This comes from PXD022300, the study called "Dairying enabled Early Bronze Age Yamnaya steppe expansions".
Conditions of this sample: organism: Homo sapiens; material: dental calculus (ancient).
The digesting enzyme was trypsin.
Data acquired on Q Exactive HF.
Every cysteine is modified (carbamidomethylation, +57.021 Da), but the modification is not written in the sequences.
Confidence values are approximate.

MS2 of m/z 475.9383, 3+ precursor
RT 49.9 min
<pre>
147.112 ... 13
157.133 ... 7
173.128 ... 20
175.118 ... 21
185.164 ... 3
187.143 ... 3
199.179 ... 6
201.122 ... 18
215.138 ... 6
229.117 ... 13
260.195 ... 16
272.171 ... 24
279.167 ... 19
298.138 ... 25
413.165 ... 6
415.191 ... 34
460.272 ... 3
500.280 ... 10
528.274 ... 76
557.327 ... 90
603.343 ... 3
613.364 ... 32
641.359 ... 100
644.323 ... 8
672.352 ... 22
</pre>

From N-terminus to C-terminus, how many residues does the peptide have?
Residue count: 12.

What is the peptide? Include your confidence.
REELLIDPAQ[Deamidated]LK
Confidence: 95%

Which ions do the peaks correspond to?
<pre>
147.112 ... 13 y1
157.133 ... 7 n/a
173.128 ... 20 n/a
175.118 ... 21 n/a
185.164 ... 3 n/a
187.143 ... 3 n/a
199.179 ... 6 n/a
201.122 ... 18 internal ID-CO
215.138 ... 6 n/a
229.117 ... 13 internal ID
260.195 ... 16 y2
272.171 ... 24 n/a
279.167 ... 19 y5 2+
298.138 ... 25 internal PAQ[Deamidated]
413.165 ... 6 internal DPAQ[Deamidated]
415.191 ... 34 b3
460.272 ... 3 y4
500.280 ... 10 a4
528.274 ... 76 b4
557.327 ... 90 y5
603.343 ... 3 n/a
613.364 ... 32 a5
641.359 ... 100 b5
644.323 ... 8 n/a
672.352 ... 22 y6
</pre>

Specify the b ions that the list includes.
b3, b4 and b5.

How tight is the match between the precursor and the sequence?
By calculation the m/z is 475.9364, which means an error of +3.9 ppm.

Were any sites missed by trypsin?
1, on the C-terminal side of R1.